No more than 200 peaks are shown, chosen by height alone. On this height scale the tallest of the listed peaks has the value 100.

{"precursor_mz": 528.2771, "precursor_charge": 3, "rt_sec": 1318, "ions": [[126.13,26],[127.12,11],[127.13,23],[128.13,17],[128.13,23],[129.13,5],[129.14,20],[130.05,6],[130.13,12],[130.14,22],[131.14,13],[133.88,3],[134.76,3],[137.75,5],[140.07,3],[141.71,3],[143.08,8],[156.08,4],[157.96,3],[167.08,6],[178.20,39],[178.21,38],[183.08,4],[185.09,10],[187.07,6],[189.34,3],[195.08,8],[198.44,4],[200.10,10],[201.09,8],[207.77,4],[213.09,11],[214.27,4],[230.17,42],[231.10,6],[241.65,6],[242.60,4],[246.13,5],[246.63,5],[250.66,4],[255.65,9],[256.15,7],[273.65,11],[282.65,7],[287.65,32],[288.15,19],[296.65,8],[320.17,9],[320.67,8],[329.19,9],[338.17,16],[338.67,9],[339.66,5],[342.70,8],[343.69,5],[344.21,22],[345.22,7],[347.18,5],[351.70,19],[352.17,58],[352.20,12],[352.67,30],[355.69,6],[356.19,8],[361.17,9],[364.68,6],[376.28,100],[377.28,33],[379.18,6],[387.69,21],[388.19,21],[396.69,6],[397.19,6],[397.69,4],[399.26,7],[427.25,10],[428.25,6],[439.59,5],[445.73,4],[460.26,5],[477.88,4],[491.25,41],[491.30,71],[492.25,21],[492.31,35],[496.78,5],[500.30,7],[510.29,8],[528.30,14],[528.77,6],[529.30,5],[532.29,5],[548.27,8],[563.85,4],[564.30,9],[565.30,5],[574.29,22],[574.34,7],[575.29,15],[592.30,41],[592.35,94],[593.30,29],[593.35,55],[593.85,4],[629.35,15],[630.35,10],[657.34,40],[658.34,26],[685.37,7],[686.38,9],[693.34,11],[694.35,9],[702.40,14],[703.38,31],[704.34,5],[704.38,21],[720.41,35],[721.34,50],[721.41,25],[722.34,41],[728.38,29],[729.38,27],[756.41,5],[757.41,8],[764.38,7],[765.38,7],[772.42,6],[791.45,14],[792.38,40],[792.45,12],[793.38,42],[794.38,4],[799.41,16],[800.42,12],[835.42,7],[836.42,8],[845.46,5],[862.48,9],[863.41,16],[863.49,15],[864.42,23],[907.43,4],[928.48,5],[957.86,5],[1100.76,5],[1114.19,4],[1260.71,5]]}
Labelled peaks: 126.13 is tag reporter; 127.12 is tag reporter; 127.13 is tag reporter; 128.13 is tag reporter; 128.13 is tag reporter; 129.13 is tag reporter; 129.14 is tag reporter; 130.13 is tag reporter; 130.14 is tag reporter; 131.14 is tag reporter; 143.08 is int(AA); 183.08 is int(EA-18); 200.10 is int(AQ); 201.09 is int(EA); 213.09 is int(TE-18); 230.17 is whole tag; 231.10 is int(TE); 344.21 is b2; 345.22 is b2 isotope; 351.70 is y4-18^2+; 352.20 is y4-18^2+ isotope; 376.28 is y1; 377.28 is y1 isotope; 427.25 is b3-64; 428.25 is b3-64 isotope; 491.25 is b3; 491.30 is y2; 492.25 is b3 isotope; 492.31 is y2 isotope; 528.30 is b4-64; 529.30 is b4-64 isotope; 564.30 is a4; 565.30 is a4 isotope; 574.29 is b4-18; 574.34 is y3-18; 575.29 is b4-18 isotope; 592.30 is b4; 592.35 is y3; 593.30 is b4 isotope; 593.35 is y3 isotope; 657.34 is b5-64; 658.34 is b5-64 isotope; 693.34 is a5; 694.35 is a5 isotope; 702.40 is y4-18; 703.38 is y4-17; 704.38 is y4-17 isotope; 720.41 is y4; 721.34 is b5; 721.41 is y4 isotope; 722.34 is b5 isotope; 728.38 is b6-64; 729.38 is b6-64 isotope; 764.38 is a6; 765.38 is a6 isotope; 791.45 is y5; 792.38 is b6; 792.45 is y5 isotope; 799.41 is b7-64; 800.42 is b7-64 isotope; 835.42 is a7; 845.46 is y6-17; 862.48 is y6; 863.41 is b7
Proposed sequence: (tmt)-GGM(ox)TEAAQTDK(tmt) [99%]
Mods: a TMT 6/10/11-plex tag on the N-terminus, oxidation on M3 and a TMT 6/10/11-plex tag on K11 | Molecular formula: C59[13C]8H113N15[15N]2O24S | Theoretical neutral mass: 1581.8074 Da | Matched intensity: 65% | Backbone bonds with an ion: 9 of 10 | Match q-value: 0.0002

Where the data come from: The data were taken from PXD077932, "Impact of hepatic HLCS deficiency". The biological material was derived from Mus musculus. Proteins were proteolysed with trypsin. For these measurements the instrument was Orbitrap Fusion Lumos and fragmentation was done by HCD.